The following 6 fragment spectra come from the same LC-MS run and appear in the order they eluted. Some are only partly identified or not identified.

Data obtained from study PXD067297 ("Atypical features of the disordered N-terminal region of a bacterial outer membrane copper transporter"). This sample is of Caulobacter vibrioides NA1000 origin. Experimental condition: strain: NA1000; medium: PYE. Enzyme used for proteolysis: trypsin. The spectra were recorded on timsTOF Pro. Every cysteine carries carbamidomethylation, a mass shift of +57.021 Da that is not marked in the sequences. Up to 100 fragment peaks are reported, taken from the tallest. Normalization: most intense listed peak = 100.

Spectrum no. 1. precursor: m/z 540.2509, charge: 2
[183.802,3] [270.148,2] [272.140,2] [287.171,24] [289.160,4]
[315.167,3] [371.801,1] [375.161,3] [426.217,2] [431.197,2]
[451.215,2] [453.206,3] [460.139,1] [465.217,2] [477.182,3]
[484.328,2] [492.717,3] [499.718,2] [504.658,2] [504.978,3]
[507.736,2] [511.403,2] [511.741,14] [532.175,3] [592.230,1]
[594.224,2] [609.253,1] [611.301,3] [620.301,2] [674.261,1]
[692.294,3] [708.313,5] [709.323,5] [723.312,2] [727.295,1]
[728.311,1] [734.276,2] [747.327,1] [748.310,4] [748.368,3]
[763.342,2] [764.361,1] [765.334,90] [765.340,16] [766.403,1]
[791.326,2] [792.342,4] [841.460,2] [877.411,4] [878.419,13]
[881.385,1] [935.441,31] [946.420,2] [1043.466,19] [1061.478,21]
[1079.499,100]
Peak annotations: 289.160 is y2; 426.217 is y3; 611.301 is y5; 708.313 is y6; 765.340 is y7; 878.419 is y8; 935.441 is y9; 511.741 is y10²⁺; 315.167 is b4; 272.140 is y2-NH3; 748.310 is y7-NH3; 431.197 is y8-NH3²⁺; 287.171 is a4; 1079.499 is prec
Putative IDs:
  GSGIGN[Ammonia-loss]ANHNR	likely

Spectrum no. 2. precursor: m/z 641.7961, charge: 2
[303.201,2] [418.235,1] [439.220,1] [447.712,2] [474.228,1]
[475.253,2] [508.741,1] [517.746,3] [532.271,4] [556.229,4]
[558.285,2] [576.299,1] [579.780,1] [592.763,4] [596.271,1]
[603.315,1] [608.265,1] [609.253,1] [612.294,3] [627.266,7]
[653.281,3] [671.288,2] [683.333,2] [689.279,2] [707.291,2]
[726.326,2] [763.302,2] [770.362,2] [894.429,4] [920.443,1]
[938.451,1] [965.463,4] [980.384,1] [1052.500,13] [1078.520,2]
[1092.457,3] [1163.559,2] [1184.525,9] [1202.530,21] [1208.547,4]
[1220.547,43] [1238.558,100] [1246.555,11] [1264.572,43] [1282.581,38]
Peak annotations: none made
Putative IDs: no reliable match

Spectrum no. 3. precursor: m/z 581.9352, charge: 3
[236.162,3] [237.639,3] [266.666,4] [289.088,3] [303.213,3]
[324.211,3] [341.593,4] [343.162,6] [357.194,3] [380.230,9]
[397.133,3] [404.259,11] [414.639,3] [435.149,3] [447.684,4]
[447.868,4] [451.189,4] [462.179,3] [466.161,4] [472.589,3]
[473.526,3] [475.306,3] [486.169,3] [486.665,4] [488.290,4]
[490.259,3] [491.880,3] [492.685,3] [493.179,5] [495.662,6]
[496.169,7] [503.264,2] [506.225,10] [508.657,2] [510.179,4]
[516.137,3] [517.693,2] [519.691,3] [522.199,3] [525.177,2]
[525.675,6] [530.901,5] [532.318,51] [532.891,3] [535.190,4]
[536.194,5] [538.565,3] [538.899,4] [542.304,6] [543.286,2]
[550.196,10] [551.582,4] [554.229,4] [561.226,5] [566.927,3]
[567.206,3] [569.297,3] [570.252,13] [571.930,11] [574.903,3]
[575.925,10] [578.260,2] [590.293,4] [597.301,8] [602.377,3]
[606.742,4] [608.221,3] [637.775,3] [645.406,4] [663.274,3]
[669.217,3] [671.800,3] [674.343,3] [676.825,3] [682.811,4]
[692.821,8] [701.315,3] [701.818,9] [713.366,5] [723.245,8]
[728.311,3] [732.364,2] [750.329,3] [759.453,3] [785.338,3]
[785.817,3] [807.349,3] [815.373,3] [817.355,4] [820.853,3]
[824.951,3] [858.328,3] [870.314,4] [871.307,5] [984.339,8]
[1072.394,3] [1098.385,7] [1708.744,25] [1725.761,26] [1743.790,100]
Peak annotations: none made
Putative IDs: none found

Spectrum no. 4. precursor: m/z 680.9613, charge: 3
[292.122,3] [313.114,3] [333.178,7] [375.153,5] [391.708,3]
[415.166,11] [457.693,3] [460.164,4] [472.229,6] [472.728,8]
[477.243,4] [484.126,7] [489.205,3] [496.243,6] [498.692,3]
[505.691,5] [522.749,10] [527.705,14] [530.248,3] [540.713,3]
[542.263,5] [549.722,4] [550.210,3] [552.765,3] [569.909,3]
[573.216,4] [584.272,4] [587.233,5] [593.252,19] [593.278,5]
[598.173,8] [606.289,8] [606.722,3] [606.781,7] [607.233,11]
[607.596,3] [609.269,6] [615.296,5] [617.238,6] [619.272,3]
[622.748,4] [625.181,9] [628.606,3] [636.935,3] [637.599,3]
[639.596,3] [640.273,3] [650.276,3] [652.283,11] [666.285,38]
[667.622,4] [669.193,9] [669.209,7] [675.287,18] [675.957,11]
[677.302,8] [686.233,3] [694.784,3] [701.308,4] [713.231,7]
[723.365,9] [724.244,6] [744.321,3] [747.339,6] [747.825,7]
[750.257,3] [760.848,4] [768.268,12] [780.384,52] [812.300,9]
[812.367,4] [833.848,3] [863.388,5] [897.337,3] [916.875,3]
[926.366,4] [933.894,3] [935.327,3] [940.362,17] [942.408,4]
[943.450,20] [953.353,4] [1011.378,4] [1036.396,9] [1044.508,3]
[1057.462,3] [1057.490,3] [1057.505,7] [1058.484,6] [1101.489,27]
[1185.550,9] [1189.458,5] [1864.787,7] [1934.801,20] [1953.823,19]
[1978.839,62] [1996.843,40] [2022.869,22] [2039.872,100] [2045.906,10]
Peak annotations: 333.178 is y3; 496.243 is y4; 723.365 is y6; 780.384 is y7; 943.450 is y8; 472.229 is y8²⁺; 1044.508 is y9; 522.749 is y9²⁺; 615.296 is y11²⁺; 375.153 is b4; 713.231 is b8; 812.300 is b9; 940.362 is b10; 593.252 is y5-NH3; 542.263 is y10-H2O²⁺; 606.289 is y11-H2O²⁺; 606.781 is y11-NH3²⁺; 1864.787 is y18-H2O; 675.287 is prec-NH3³⁺; 472.728 is y8²⁺+i
Putative IDs:
  TGDTEGGAVQGTYGLNYGEK and an aluminium ion in place of three protons (+23.958 Da), position not fixed by the fragments	very likely

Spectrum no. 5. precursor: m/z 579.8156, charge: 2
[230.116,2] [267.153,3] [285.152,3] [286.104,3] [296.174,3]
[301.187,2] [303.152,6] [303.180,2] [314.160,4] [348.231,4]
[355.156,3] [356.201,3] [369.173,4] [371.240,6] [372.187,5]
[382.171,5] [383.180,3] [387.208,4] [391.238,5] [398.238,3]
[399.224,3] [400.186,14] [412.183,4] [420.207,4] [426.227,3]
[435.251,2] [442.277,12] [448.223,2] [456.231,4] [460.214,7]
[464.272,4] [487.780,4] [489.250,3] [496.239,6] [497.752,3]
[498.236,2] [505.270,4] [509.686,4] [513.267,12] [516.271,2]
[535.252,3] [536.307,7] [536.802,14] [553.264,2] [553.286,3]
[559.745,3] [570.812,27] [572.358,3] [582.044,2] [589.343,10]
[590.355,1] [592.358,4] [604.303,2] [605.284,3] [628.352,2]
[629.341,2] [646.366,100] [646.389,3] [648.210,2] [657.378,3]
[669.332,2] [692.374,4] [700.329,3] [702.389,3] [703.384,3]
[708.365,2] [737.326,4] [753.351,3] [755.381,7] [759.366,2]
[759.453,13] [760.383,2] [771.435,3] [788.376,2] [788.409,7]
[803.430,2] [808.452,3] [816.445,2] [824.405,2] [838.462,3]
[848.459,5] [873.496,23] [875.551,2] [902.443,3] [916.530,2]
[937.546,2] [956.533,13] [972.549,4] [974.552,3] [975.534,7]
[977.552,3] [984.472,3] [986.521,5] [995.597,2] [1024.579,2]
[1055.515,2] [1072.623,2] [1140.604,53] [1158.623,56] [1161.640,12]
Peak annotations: 371.240 is y3; 442.277 is y4; 589.343 is y5; 646.366 is y6; 759.453 is y7; 873.496 is y8; 974.552 is y9; 487.780 is y9²⁺; 536.307 is y10²⁺; 400.186 is b4; 513.267 is b5; 788.409 is b8; 629.341 is y6-NH3; 956.533 is y9-H2O; 382.171 is b4-H2O; 496.239 is b5-NH3; 553.264 is b6-NH3; 700.329 is b7-NH3; 372.187 is a4; 570.812 is prec-H2O²⁺; 1158.623 is prec
Putative IDs:
  SPTNIGFAPVR	near certain
Share of listed intensity explained: 52%

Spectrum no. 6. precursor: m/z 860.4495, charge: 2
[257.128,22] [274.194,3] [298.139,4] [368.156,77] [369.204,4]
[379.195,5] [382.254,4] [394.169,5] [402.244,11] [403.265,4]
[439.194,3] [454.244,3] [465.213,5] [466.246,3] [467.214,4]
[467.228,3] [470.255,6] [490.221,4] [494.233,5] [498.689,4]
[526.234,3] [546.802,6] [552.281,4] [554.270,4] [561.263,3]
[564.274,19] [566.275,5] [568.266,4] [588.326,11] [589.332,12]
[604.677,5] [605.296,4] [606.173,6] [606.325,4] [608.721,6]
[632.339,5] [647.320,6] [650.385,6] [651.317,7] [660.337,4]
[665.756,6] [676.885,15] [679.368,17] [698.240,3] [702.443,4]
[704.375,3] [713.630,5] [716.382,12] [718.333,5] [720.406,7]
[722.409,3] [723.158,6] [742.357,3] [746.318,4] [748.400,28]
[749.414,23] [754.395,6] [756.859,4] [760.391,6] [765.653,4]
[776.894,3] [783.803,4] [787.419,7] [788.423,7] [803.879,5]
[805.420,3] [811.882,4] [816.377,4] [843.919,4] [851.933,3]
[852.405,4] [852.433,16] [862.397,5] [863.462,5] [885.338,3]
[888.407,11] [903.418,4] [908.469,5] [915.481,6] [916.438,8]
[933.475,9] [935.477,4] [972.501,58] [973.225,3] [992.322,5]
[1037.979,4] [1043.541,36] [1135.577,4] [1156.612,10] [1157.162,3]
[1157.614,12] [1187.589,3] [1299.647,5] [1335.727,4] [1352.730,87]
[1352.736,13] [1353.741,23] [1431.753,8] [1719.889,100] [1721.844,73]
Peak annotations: 402.244 is y3; 588.326 is y4; 716.382 is y5; 787.419 is y6; 915.481 is y7; 972.501 is y8; 1043.541 is y9; 1156.612 is y10; 1352.736 is y12; 676.885 is y12²⁺; 368.156 is b4; 465.213 is b5; 564.274 is b6; 748.400 is b8; 805.420 is b9; 933.475 is b10; 1431.753 is b14; 1335.727 is y12-NH3; 660.337 is b7-NH3; 916.438 is b10-NH3; 720.406 is a8; 851.933 is prec-NH3²⁺; 1719.889 is prec; 394.169 is int D[Dehydrated]AQP; 788.423 is y6+i; 1157.614 is y10+i
Putative IDs:
  AD[Dehydrated]AQPVLAGQAQWLNR	very likely
Share of listed intensity explained: 46%